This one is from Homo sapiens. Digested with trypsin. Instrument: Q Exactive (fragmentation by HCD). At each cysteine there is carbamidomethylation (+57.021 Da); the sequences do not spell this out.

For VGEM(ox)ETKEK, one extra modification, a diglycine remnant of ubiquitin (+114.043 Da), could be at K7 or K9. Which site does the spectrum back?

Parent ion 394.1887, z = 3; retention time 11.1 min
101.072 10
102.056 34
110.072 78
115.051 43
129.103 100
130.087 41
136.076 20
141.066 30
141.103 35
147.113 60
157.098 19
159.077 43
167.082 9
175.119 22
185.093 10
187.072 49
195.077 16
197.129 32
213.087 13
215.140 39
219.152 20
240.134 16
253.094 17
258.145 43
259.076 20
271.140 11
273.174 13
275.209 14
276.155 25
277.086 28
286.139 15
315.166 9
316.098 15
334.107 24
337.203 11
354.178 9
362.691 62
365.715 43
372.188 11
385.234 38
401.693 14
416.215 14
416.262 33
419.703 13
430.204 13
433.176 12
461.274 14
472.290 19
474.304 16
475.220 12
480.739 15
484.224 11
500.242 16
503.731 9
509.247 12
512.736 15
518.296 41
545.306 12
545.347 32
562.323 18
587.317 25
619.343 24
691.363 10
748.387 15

VGEM(ox)ETK(gg)EK, modified at K7. Looking at y1 at 147.113 and y2 at 276.155, the match is with K7, not with K9.

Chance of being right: 99%
Peak identities:
E immonium 102.056
a2 129.103
y1-NH3 130.087
y1 147.113
b2 157.098
a3 258.145
y2 276.155
b3 286.139
GEM(ox)-H2O internal 316.098
GEM(ox) internal 334.107
b4 433.176
y7-CH4SO^2+ 480.739
y7-H2O^2+ 503.731
y7^2+ 512.736
y3 518.296
y4 619.343
y5 748.387